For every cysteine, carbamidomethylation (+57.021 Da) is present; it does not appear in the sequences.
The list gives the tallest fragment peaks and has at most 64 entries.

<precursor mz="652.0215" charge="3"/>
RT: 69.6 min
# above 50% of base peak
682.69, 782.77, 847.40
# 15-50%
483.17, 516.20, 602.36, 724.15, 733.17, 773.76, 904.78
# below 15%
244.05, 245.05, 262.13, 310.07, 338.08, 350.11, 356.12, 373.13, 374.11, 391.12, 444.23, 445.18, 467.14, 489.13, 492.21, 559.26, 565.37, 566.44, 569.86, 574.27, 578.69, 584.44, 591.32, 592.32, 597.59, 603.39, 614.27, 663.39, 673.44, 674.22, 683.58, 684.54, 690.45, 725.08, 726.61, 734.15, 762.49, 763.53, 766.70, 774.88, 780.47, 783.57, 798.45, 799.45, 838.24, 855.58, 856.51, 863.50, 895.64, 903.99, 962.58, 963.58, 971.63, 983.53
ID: TGTKDVPVGKPLAVTVENE, probability 99%
PTMs: none
Chemical formula: C85H144N22O30
Monoisotopic mass: 1953.0419 Da
Share of listed intensity explained: 69%
Bond coverage: 10 of 18
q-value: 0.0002
Source protein: Dihydrolipoyllysine-residue acetyltransferase component of pyruvate dehydrogenase complex, mitochondrial (lat1, O59816)
Organism: Schizosaccharomyces pombe
Measured neutral mass: 1953.043 Da
What each peak is: b17^2 at 847.40, b16^2 at 782.77, b14^2 at 682.69, b15^2 at 733.17, b15-18^2 at 724.15, b6 at 602.36, b10-18^2 or b15-18^3 at 483.17, b16-18^2 at 773.76, b8 at 798.45, b18^2 at 903.99, b6+i at 603.39, y5 at 591.32, y2 at 262.13, b9 at 855.58, y3 at 391.12, y3-17 at 374.11, b8+i at 799.45, y5+i at 592.32, b10 at 983.53, b6-18 at 584.44, y3-18 at 373.13, y6 at 690.45, y9 at 971.63

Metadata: The material is from Schizosaccharomyces pombe OY26. Proteolytic enzyme: Glu-C. Instrument: LTQ Orbitrap Elite; fragmentation: CID. Low-resolution MS/MS; allow 0.5 m/z on fragment masses.